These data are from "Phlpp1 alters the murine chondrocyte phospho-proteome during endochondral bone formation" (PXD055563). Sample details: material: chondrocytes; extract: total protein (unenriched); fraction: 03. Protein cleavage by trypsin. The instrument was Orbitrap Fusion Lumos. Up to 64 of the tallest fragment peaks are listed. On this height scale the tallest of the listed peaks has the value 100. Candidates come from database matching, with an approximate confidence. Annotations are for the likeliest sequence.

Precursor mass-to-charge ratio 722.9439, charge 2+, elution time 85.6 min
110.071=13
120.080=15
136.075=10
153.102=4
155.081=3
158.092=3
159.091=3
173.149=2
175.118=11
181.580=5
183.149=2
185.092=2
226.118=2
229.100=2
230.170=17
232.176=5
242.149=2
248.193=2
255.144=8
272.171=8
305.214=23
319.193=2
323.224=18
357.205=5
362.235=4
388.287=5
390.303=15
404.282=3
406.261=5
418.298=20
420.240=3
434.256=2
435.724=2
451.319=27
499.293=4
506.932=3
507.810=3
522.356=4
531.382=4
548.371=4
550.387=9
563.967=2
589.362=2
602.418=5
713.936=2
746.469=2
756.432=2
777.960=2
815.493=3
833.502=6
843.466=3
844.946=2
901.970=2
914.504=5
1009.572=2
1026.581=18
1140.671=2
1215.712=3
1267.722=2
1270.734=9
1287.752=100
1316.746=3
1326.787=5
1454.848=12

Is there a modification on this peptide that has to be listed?
Reportable modification: yes; a TMTpro tag on the N-terminus.

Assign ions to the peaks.
y1 +R (175.12) | y2 +P (272.17) | y7 (756.43) | y8 +S (843.47) | y9 +A (914.50) | b1 +[TMTpro]-I (418.30) | b2 +L (531.38) | b3 +A (602.42) | b5 +SG (746.47) | b6 +S (833.50) | y1-NH3 (158.09) | y2-NH3 (255.14) | y10-H2O (1009.57) | b6-H2O (815.49) | a1 (390.30) | precursor-H2O++ (713.94) | whole tag (305.21)

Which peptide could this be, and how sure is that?
[TMTpro]-ILASGSVQLPR
Chance of being right: 99%

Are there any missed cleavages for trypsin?
Zero.

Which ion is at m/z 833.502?
The signal at m/z 833.502 corresponds to b6, namely the first 6 residues (ILASGS), charge 1+.

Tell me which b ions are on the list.
b1, b2, b3, b5 and b6.

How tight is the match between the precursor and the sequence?
The theoretical m/z is 722.9440, which gives an error of -0.1 ppm.